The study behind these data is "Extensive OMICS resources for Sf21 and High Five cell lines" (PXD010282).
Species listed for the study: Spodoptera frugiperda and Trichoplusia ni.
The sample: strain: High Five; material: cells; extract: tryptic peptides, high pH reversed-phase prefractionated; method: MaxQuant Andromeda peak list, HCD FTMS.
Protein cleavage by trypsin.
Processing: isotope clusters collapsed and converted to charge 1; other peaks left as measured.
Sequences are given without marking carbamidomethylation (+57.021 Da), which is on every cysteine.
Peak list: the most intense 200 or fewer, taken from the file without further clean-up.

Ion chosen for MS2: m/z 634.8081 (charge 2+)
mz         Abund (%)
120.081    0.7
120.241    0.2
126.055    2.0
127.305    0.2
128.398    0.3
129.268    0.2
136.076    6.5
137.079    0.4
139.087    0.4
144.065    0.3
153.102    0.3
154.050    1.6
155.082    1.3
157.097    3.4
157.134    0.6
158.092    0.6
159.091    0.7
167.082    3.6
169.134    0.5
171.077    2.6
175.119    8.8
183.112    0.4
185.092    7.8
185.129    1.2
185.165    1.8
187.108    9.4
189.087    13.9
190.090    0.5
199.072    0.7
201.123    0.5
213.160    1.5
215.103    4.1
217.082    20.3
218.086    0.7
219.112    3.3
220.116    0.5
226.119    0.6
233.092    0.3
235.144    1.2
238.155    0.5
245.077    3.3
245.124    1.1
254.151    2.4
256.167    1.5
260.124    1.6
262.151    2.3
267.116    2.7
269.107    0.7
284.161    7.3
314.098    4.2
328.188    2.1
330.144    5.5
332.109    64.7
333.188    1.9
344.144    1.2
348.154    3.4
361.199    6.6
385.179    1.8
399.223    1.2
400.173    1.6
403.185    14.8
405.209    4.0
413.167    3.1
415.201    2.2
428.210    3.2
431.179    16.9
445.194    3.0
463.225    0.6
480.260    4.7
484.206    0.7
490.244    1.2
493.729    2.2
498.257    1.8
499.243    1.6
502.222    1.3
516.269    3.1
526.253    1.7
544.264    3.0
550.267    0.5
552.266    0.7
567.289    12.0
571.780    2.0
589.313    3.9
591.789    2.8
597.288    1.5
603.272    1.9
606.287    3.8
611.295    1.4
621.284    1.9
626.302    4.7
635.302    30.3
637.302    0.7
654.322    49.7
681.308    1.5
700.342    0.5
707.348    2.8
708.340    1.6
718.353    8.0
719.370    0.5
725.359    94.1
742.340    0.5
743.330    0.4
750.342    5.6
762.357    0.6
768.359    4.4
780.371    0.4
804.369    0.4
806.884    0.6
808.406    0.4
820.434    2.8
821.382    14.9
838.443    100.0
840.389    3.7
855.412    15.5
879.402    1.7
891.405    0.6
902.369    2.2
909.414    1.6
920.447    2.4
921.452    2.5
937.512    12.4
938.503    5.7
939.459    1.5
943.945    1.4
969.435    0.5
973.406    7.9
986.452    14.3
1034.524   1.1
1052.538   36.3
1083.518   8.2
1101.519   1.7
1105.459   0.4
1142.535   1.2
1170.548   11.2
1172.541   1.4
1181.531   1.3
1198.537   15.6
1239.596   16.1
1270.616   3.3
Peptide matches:
  SEDVLASSFASR (prob. 0.99)
Elemental formula: C53H85N15O21
Theoretical neutral mass: 1267.6044 Da
Source protein: Protein krasavietz (LOC113501687, A0A7E5WDD5)
Taxon: Trichoplusia ni
Measured neutral mass: 1267.602 Da
Order not fixed by the main ion series: S1-E2
Annotated peaks:
imm(F)	120.081
internal LA-CO	157.134
y1-NH3	158.092
y1	175.119
internal LA	185.129
internal VL-CO	185.165
internal DV-CO	187.108
a2	189.087
a2+i	190.090
b2-H2O	199.072
internal VL	213.160
internal DV	215.103
b2	217.082
b2+i	218.086
internal FA	219.112
internal FA+i	220.116
internal ED	245.077
y2-NH3	245.124
y2	262.151
b3-H2O	314.098
internal DVL	328.188
b3	332.109
y3	333.188
internal EDV	344.144
internal DVLA	399.223
a4	403.185
b4-H2O	413.167
b4	431.179
y4	480.260
a5	516.269
b5-H2O	526.253
b5	544.264
y5-NH3	550.267
y5	567.289
b6-H2O	597.288
precursor-NH3^2	626.302
y6	654.322
y7-H2O	707.348
y7	725.359
y8-H2O	820.434
y8	838.443
y9	937.512
y10-H2O	1034.524
y10	1052.538